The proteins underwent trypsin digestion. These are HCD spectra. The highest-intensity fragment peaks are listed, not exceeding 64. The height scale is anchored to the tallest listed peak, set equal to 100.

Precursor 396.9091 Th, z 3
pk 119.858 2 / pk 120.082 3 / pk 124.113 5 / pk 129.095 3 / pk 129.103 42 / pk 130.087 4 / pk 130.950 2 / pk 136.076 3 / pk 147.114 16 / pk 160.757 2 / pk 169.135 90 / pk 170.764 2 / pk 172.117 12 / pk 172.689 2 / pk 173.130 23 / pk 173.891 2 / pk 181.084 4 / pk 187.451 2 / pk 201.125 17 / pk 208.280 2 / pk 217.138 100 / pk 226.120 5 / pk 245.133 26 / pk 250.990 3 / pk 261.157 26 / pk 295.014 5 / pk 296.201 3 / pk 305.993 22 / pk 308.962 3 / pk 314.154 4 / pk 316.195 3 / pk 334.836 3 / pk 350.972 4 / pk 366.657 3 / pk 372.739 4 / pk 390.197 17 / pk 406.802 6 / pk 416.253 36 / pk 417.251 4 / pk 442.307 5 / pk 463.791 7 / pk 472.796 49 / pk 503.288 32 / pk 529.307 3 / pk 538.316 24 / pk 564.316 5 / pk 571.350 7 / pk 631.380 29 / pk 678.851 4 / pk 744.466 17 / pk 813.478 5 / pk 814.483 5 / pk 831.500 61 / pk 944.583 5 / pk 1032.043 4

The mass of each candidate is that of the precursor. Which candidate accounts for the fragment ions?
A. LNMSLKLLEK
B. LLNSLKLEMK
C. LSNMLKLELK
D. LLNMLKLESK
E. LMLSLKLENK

LMLSLKLENK, listed as E.

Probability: 99%
Fragment assignments:
| m/z | ion |
|---|---|
| 129.103 | y1-H2O |
| 130.087 | y1-NH3 |
| 147.114 | y1 |
| 173.130 | int. LS-CO |
| 201.125 | int. LS |
| 217.138 | a2 |
| 245.133 | b2 |
| 261.157 | y2 |
| 316.195 | y5^2 |
| 372.739 | y6^2 |
| 390.197 | y3 |
| 416.253 | y7^2 |
| 442.307 | int. LSLK |
| 463.791 | y8-H2O^2 |
| 472.796 | y8^2 |
| 503.288 | y4 |
| 529.307 | y9-H2O^2 |
| 538.316 | y9^2 |
| 631.380 | y5 |
| 744.466 | y6 |
| 831.500 | y7 |
| 944.583 | y8 |